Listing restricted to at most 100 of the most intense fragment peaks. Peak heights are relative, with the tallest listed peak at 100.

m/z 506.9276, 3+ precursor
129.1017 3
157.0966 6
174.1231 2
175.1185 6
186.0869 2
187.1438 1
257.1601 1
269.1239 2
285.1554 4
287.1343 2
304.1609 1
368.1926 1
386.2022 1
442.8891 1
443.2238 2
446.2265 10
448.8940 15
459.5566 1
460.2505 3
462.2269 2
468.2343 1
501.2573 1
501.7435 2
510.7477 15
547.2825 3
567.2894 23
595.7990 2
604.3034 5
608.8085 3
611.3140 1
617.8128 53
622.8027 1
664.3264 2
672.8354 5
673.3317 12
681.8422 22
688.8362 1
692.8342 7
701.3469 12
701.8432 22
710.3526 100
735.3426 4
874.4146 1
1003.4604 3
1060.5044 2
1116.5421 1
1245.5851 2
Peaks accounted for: y1+ at 175.1185, y2+ at 304.1609, y4+ at 460.2505, y5+ at 547.2825, y6+ at 604.3034, y7+ at 735.3426, y8++ at 446.2265, y9++ at 510.7477, y10++ at 567.2894, y11++ at 617.8128, y12++ at 681.8422, y13++ at 710.3526, b2+ at 157.0966, b3+ at 285.1554, b4+ at 386.2022, b11+ at 1116.5421, b13++ at 672.8354, y2-NH3+ at 287.1343, y4-NH3+ at 443.2238, y8-NH3+ at 874.4146, y9-NH3+ at 1003.4604, y9-H2O++ at 501.7435, y11-H2O++ at 608.8085, y12-NH3++ at 673.3317, y13-H2O++ at 701.3469, y13-NH3++ at 701.8432, b4-H2O+ at 368.1926, a2+ at 129.1017, a3+ at 257.1601, GQ internal at 186.0869
Best candidate: VGQTIERMGSGVER 99%
Modified residues: none
Elemental formula: C61H107N21O22S
Monoisotopic mass: 1517.7620 Da
Error: -0.7 ppm
Share of listed intensity explained: 88%
Bonds covered: 13 of 13
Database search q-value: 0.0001
Protein match: Heterogeneous nuclear ribonucleoprotein M (HNRNPM, P52272)
Species: Homo sapiens
Residues the ladder does not order: none

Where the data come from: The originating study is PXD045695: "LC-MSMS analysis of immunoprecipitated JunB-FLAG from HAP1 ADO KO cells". Species of origin: Homo sapiens. The sample: strain: HAP1; material: cells; genotype: ADO knockout, transfected with JUNB-FLAG plasmid; health: chronic myelogenous leukemia derived cell line; treatment: non-targeting control siRNA; dose: 25 nM siRNA; medium: IMDM; extract: JUNB-FLAG immunoprecipitation (Flag-Trap), Arg-C digest. Instrument and fragmentation method: Orbitrap Eclipse, HCD.